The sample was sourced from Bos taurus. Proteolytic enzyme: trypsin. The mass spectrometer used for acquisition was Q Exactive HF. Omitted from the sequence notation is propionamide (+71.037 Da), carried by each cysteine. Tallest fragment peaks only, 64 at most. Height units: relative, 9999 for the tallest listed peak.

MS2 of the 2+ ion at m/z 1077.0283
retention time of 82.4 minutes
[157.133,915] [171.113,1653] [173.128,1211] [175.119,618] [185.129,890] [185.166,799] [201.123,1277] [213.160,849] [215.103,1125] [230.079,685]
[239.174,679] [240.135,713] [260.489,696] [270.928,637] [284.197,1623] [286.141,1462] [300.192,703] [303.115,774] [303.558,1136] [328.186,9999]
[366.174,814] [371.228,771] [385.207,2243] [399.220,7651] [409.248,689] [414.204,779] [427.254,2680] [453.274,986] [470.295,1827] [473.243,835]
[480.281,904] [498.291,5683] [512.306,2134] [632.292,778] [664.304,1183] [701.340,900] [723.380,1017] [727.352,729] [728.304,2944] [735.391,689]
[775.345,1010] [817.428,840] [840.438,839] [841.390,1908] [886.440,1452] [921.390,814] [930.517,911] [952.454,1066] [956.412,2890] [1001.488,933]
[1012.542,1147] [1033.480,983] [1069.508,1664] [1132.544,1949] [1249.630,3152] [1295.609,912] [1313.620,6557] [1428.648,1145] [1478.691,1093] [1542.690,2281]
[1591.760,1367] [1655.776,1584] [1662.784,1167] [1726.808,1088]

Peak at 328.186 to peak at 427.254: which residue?
Delta = 99.068; match: valine (V) (residue mass 99.068).

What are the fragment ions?
| m/z | ion |
|---|---|
| 157.133 | internal-AI-CO |
| 171.113 | internal-VA |
| 185.129 | internal-AI |
| 185.166 | internal-IV-CO |
| 213.160 | internal-IV |
| 215.103 | b(2) |
| 230.079 | internal-ND |
| 284.197 | internal-IVA |
| 300.192 | a(3) |
| 328.186 | b(3) |
| 366.174 | internal-DLH |
| 399.220 | internal-DIVA |
| 409.248 | b(4)-H2O |
| 427.254 | b(4) |
| 470.295 | a(5) |
| 480.281 | b(5)-H2O |
| 498.291 | b(5) |
| 664.304 | y(5)-CH4SO |
| 723.380 | internal-PFIDLH |
| 728.304 | y(5) |
| 840.438 | b(8) |
| 841.390 | y(6) |
| 956.412 | y(7) |
| 1069.508 | y(8) |
| 1249.630 | y(10)-CH4SO |
| 1295.609 | y(10)-H2O |
| 1313.620 | y(10) |
| 1428.648 | y(11) |
| 1478.691 | y(12)-CH4SO |
| 1542.690 | y(12) |
| 1655.776 | y(13) |
| 1726.808 | y(14) |

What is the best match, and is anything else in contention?
VDIVAINDPFIDLHYM(+15.99)VY
Confidence in the match: 95%

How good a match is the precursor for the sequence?
Theory gives m/z 1077.0348; the error is then -6.1 ppm.

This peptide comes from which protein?
Glyceraldehyde-3-phosphate dehydrogenase (GAPDH, P10096), residues 26 to 43 (not unique: other genes encoding it, 3).

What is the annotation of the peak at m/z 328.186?
m/z 328.186 is labelled b(3), which refers to the first 3 residues (VDI), charge 1+.

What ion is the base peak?
m/z 328.186 corresponds to b(3), i.e. the first 3 residues (VDI), charge 1+.